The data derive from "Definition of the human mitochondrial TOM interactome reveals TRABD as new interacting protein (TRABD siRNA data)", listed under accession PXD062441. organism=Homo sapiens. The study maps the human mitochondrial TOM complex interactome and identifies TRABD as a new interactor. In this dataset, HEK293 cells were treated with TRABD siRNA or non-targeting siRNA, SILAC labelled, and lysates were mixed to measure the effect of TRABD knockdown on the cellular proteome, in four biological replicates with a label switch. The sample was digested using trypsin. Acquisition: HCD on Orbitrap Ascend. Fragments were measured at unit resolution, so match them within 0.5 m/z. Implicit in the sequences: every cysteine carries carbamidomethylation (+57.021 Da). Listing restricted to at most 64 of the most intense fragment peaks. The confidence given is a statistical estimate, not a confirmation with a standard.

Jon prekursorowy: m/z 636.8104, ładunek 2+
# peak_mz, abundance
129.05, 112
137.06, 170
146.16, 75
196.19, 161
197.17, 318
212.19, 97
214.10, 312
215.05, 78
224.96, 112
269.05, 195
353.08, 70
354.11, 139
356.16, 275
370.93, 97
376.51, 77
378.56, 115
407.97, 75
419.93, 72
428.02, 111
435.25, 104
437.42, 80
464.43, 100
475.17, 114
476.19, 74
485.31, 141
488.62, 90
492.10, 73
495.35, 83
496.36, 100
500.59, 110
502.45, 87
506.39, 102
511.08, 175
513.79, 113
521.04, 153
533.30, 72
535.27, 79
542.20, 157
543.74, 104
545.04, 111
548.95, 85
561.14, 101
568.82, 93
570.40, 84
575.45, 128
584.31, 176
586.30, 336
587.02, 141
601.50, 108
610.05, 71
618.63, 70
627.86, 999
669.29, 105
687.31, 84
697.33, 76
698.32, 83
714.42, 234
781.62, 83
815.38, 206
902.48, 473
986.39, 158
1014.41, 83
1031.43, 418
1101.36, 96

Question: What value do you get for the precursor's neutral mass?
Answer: First m/z − 1.00728, then × 2: 1271.606 Da.

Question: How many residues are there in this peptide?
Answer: 11 amino acid residues.

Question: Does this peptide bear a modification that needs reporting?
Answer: Yes, the peptide has a heavy SILAC label on K11.

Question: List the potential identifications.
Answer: {"QLESTQTESNK[Label:13C(6)15N(2)]": 0.99}

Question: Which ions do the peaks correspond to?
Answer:
m/z 627.86: precursor-H2O++
m/z 902.48: y8
m/z 1031.43: y9
m/z 586.30: y5
m/z 214.10: a2
m/z 356.16: y3
m/z 714.42: y6
m/z 815.38: y7
m/z 269.05: y2
m/z 137.06: y1-H2O
m/z 986.39: b9-H2O
m/z 542.20: b5-NH3
m/z 485.31: y4
m/z 354.11: b3-NH3
m/z 669.29: b6-H2O
m/z 687.31: b6
m/z 1014.41: y9-NH3
m/z 697.33: y6-NH3
m/z 353.08: b3-H2O

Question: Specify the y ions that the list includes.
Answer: y2, y3, y4, y5, y6, y7, y8 and y9.

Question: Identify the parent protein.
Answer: Kinesin-1 heavy chain (KIF5B, P33176), residues 610 to 620.

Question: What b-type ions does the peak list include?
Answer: b6.